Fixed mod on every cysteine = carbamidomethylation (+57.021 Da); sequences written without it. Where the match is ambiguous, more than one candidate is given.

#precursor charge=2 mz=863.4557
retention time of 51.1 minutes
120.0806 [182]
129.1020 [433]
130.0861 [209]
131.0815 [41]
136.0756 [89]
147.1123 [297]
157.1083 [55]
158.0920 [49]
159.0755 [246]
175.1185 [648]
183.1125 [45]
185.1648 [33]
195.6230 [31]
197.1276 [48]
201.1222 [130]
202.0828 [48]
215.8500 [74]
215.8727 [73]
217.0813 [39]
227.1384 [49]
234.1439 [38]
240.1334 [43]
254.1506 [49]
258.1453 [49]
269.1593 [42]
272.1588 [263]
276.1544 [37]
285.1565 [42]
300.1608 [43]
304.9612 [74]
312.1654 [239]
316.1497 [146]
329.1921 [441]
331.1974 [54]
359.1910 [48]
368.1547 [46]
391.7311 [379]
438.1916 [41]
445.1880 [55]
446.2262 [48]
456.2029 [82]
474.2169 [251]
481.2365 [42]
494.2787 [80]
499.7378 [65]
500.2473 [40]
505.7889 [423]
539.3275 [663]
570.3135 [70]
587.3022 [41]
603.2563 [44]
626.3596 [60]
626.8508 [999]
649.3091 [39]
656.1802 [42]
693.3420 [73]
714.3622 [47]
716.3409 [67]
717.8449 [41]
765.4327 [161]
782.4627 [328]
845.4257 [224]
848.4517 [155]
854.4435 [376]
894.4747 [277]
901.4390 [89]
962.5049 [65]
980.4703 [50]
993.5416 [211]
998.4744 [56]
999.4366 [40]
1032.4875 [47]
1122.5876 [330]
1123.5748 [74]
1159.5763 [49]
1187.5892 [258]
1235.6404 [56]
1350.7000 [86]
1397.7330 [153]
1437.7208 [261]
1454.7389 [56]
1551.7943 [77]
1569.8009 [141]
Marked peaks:
y11++ 626.8508
y5 539.3275
y1 175.1185
y3 329.1921
y9++ 505.7889
prec-H2O++ 854.4435
y10-NH3 1122.5876
y7 782.4627
y8-NH3 894.4747
b3 272.1588
y13-NH3 1437.7208
b11 1187.5892
b5 474.2169
b2 159.0755
y3-NH3 312.1654
y9-NH3 993.5416
y7-NH3 765.4327
b13 1397.7330
internal ISD 316.1497
internal IS 201.1222
y12-NH3 1350.7000
b5-H2O 456.2029
b15 1551.7943
y10++ 570.3135
b7 716.3409
y1-H2O 157.1083
internal SDIE 445.1880
a4 331.1974
b3-H2O 254.1506
y1-NH3 158.0920
a5 446.2262
b4 359.1910
internal IS-H2O 183.1125
b6 587.3022
a2 131.0815
internal ES 217.0813
Candidate peptides:
- SAISDIEVESRPLPGR	0.99
Modified residues: none | Elemental formula: C73H124N22O26 | Calculated mass: 1724.9057 Da | Precursor error: -5.1 ppm | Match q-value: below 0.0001

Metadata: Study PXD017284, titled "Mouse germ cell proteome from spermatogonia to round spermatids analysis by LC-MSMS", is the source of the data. Biological source: Mus musculus. Sample details: material: male germ cells; fraction: fraction 1. Digest: trypsin. Instrument and fragmentation method: Q Exactive HF, HCD.